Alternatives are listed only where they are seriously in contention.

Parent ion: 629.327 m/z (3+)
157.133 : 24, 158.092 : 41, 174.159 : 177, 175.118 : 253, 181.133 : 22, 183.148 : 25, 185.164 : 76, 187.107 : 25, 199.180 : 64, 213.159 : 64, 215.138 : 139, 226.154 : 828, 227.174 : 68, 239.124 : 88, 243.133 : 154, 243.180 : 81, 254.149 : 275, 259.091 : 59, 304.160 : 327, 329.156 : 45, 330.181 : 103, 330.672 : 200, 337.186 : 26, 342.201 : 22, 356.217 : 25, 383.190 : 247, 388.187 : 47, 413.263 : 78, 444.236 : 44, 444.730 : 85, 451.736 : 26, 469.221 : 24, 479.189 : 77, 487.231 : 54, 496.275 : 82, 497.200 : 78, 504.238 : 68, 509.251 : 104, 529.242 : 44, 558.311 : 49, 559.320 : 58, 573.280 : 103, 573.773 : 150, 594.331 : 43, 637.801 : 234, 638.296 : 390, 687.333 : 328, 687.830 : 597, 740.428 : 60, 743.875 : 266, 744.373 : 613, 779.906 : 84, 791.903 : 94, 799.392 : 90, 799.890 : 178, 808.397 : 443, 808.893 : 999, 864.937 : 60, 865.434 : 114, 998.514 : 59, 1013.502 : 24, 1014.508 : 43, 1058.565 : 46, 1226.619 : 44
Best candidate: RIQ[+0.9840]LVEEELDRAQ[+0.9840]ER (confidence 0.85); else R[+0.9840]IQLVEEELDRAQ[+0.9840]ER (confidence 0.10)
Chemical formula: C78H132N24O30
Calculated mass: 1884.9541 Da
Bond coverage: 13 of 14
Neutral mass: 1884.959 Da
Labelled peaks (top candidate):
157.133 : 24 [?], 158.092 : 41 [y1-NH3], 174.159 : 177 [?], 175.118 : 253 [y1], 181.133 : 22 [?], 183.148 : 25 [?], 185.164 : 76 [internal-LV-CO], 187.107 : 25 [?], 199.180 : 64 [?], 213.159 : 64 [internal-LV], 215.138 : 139 [internal-IQ[+0.9840]-CO], 226.154 : 828 [?], 227.174 : 68 [?], 239.124 : 88 [?], 243.133 : 154 [internal-IQ[+0.9840]], 243.180 : 81 [?], 254.149 : 275 [?], 259.091 : 59 [internal-EE], 304.160 : 327 [y2], 329.156 : 45 [?], 330.181 : 103 [?], 330.672 : 200 [y5(2+)], 337.186 : 26 [?], 342.201 : 22 [internal-Q[+0.9840]LV], 356.217 : 25 [internal-IQ[+0.9840]L], 383.190 : 247 [?], 388.187 : 47 [y6(2+)], 413.263 : 78 [?], 444.236 : 44 [?], 444.730 : 85 [y7(2+)], 451.736 : 26 [?], 469.221 : 24 [?], 479.189 : 77 [?], 487.231 : 54 [?], 496.275 : 82 [?], 497.200 : 78 [?], 504.238 : 68 [y4], 509.251 : 104 [y8(2+)], 529.242 : 44 [?], 558.311 : 49 [?], 559.320 : 58 [?], 573.280 : 103 [?], 573.773 : 150 [y9(2+)], 594.331 : 43 [?], 637.801 : 234 [?], 638.296 : 390 [y10(2+)], 687.333 : 328 [?], 687.830 : 597 [y11(2+)], 740.428 : 60 [b6], 743.875 : 266 [?], 744.373 : 613 [y12(2+)], 779.906 : 84 [?], 791.903 : 94 [b13(2+)], 799.392 : 90 [?], 799.890 : 178 [y13-H2O(2+)], 808.397 : 443 [?], 808.893 : 999 [y13(2+)], 864.937 : 60 [?], 865.434 : 114 [y14(2+)], 998.514 : 59 [b8], 1013.502 : 24 [?], 1014.508 : 43 [?], 1058.565 : 46 [?], 1226.619 : 44 [b10]

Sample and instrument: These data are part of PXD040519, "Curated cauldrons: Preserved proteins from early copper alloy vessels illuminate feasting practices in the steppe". The sample comes from Ovis aries. Sample details: material: food residue from copper-alloy cauldron; setting: archaeological burial context; site: Inozemtsevo cauldron. Proteins were digested with trypsin. Instrument = Q Exactive.